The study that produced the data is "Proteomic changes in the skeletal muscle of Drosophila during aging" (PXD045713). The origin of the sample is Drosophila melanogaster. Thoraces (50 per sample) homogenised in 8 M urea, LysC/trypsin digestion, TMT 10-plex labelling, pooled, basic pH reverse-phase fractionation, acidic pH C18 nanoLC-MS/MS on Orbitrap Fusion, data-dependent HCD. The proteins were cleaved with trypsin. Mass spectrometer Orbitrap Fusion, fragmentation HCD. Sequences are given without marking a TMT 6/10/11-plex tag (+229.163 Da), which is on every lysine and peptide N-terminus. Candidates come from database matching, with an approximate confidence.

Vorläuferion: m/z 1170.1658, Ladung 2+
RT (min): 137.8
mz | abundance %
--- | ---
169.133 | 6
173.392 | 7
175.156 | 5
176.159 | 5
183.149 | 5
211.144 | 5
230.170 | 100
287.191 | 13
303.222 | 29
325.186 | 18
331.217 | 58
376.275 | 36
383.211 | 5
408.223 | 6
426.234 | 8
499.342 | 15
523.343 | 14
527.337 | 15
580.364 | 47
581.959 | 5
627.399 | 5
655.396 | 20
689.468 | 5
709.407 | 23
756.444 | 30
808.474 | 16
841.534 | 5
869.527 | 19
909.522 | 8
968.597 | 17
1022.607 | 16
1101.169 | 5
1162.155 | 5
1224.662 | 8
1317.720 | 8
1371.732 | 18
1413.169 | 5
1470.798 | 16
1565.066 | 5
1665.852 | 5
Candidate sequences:
#1 TPVQTIVFSDLTVEGFK, high
PTMs: only the fixed ones; Monoisotopic mass: 2338.3190 Da; Precursor error: -0.8 ppm
Fragment matches: cleaved tag at 230.170, b(1) at 331.217, y(3) at 580.364, y(1) at 376.275, b(5) at 756.444, a(1) at 303.222, y(4) at 709.407, b(4) at 655.396, b(6) at 869.527, y(10) at 1371.732, internal PVQ at 325.186, b(7) at 968.597, y(7) at 1022.607, y(5) at 808.474, y(11) at 1470.798, a(3) at 499.342, b(3) at 527.337, y(2) at 523.343, y(9) at 1224.662, internal PVQT at 426.234, y(6) at 909.522, b(10) at 1317.720, a(6) at 841.534, a(4) at 627.399